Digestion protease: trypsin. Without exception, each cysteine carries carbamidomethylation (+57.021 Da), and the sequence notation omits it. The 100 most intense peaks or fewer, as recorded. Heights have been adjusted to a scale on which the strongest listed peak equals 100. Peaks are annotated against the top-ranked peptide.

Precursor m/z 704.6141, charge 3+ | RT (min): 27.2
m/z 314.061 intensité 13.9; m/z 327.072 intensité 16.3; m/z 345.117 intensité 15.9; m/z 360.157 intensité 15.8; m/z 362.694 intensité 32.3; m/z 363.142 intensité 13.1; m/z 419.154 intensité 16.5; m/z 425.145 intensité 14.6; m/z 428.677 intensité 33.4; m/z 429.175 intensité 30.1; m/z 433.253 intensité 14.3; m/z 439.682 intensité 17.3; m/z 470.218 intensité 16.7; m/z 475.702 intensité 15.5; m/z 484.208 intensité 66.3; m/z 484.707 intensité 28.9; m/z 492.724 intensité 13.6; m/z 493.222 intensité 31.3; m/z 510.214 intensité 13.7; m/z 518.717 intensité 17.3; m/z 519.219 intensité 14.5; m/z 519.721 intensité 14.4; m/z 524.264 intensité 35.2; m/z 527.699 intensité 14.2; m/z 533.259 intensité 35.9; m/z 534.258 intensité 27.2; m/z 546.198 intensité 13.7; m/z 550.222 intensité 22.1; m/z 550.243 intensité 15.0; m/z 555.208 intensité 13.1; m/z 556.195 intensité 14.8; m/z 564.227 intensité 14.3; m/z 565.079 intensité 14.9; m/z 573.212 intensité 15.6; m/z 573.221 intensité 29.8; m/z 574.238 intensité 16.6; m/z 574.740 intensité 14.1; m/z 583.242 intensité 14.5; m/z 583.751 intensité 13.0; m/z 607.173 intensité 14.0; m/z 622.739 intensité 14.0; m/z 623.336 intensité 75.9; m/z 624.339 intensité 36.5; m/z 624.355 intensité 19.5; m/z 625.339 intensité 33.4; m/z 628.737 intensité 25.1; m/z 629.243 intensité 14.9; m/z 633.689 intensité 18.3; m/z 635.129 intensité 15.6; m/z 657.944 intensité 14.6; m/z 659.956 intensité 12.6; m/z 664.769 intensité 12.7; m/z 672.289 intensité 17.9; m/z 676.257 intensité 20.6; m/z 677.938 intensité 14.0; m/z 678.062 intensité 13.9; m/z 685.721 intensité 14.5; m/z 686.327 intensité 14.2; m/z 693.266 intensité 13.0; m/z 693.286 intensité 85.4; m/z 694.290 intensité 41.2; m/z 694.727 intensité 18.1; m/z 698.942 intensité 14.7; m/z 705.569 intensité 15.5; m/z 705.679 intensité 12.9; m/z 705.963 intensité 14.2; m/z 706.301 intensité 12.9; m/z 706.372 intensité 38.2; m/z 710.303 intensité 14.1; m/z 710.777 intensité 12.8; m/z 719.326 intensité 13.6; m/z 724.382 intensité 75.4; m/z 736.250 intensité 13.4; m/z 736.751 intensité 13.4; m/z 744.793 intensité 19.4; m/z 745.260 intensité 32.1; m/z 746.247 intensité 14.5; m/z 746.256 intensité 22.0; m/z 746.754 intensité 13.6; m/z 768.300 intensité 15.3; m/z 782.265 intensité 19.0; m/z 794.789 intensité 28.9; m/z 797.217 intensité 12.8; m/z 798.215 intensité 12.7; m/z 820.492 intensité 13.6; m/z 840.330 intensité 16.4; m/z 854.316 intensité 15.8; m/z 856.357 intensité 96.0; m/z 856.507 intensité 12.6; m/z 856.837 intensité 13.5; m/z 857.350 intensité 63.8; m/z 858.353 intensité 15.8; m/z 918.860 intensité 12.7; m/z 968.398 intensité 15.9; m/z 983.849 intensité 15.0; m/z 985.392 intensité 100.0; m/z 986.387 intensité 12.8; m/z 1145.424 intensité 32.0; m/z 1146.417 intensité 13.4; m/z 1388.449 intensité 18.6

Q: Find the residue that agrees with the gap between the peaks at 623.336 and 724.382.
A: Difference 101.046, in line with threonine (T) (residue mass 101.048).

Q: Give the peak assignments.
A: 533.259 -> y4 | 693.286 -> y5 +C | 856.357 -> y6 +Y | 428.677 -> y6^2 | 985.392 -> y7 +E | 1145.424 -> y8 +C | 573.212 -> y8^2 | 1388.449 -> y9 +Y[+79.9663] | 694.727 -> y9^2 | 745.260 -> y10^2 +T | 794.789 -> y11^2 +V | 524.264 -> b4 | 623.336 -> b5 +V | 724.382 -> b6 +T | 362.694 -> b6^2 | 484.208 -> b7^2 +Y[+79.9663] | 564.227 -> b8^2 +C | 628.737 -> b9^2 +E | 854.316 -> b12^2 +YCQ | 918.860 -> b13^2 +E | 676.257 -> y5-NH3 | 685.721 -> y9-H2O^2 | 736.250 -> y10-H2O^2 | 706.372 -> b6-H2O | 555.208 -> b8-H2O^2 | 698.942 -> precursor-NH3^3 | 429.175 -> y6^2 13C | 484.707 -> b7^2 13C | 624.339 -> b5 13C | 629.243 -> b9^2 13C | 694.290 -> y5 13C | 736.751 -> y10-H2O^2 13C | 986.387 -> y7 13C

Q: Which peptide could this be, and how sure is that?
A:
1. LHCIVTY[+79.9663]CEYCQEEK [confident, 99%]

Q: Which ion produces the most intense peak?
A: m/z 985.392 is due to y7, that is, the last 7 residues (EYCQEEK), charge 1+.

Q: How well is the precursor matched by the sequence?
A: The calculated value is m/z 704.6139, and the resulting error is +0.2 ppm.

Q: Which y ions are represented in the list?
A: y4, y5, y6, y7, y8, y9, y10 and y11.